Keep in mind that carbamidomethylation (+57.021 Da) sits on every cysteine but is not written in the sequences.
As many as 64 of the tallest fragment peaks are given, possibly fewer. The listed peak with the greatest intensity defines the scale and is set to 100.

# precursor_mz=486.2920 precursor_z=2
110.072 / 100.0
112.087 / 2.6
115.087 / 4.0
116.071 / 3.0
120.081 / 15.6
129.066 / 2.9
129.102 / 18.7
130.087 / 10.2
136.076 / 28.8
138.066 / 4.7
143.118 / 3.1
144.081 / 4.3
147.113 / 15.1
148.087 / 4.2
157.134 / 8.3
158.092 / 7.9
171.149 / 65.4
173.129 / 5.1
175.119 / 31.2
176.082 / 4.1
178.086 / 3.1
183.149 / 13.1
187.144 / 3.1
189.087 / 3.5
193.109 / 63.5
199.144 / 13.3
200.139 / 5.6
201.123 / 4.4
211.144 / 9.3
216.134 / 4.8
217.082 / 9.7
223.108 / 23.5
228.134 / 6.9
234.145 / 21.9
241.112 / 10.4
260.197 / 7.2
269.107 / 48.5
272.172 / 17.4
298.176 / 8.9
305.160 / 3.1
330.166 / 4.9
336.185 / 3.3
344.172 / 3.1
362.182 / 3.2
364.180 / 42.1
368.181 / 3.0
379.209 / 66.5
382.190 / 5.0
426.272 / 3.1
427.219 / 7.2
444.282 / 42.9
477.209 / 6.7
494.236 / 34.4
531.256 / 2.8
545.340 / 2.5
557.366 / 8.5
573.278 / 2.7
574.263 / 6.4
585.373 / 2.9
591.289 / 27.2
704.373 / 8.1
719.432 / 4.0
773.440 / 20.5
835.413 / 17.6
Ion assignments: 147.113 -> y1+ +K, 234.145 -> y2+ +S, 444.282 -> y4+ +PI, 557.366 -> y5+ +L, 773.440 -> y7+ +SE, 199.144 -> b2+ +VV, 129.102 -> y1-H2O+, 130.087 -> y1-NH3+, 216.134 -> y2-H2O+, 426.272 -> y4-H2O+, 171.149 -> a2+, 298.176 -> internal PIS, 330.166 -> internal SEL, 427.219 -> internal SELP
Top hit: VVSELPISK
Certainty: firm, 99%
Elemental formula: C44H78N10O14
Explained intensity: 26%
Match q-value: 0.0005
Observed mass: 970.569 Da
Specificity: one end was not made by the enzyme

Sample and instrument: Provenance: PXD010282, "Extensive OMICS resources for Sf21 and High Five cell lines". Species listed for the study: Spodoptera frugiperda and Trichoplusia ni. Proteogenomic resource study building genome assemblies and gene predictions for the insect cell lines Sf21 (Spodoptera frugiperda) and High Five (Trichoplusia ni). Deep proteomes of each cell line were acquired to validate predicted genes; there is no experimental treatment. The proteins had been digested by trypsin. Where isotope peaks gave a fragment's charge, it was converted to its singly charged m/z.